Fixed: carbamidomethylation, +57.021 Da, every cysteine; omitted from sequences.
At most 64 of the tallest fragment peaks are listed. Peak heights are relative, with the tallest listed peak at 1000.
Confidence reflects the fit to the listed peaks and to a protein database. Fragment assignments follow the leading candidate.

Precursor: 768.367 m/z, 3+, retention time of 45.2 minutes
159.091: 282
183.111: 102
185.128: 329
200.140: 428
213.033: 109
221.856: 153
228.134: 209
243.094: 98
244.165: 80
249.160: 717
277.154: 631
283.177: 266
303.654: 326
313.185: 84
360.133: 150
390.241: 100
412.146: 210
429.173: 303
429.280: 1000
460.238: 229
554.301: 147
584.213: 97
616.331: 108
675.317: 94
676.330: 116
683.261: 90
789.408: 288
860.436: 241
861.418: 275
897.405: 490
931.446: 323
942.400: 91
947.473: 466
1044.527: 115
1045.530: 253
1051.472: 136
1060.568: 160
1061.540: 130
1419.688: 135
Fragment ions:
429.28 → y4
789.41 → y8
860.44 → y9
947.47 → y10
1060.57 → y11
1419.69 → y14
931.45 → y18++
185.13 → b2
313.19 → b3
1051.47 → y20-NH3++
283.18 → internal PGK
360.13 → internal CAQ
Proposed peptides:
1. ALQENDNVCAQLSAGSTDPGKK, 90%
Mods: only the fixed ones | Formula: C93H155N29O37S | Calculated mass: 2302.0859 Da | Share of listed intensity explained: 37% | Backbone bonds with an ion: 9 of 21 | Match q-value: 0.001 | Protein match: CCR4-NOT transcription complex subunit 10 (CNOT10, Q9H9A5) | Protein positions: 319-340 | Species: Homo sapiens

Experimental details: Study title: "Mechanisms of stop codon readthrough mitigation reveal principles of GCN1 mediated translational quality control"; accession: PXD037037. The study covers Caenorhabditis elegans and Homo sapiens. The enzyme used for digestion was trypsin. Peptides were fragmented with HCD and the spectra were recorded on Q Exactive HF.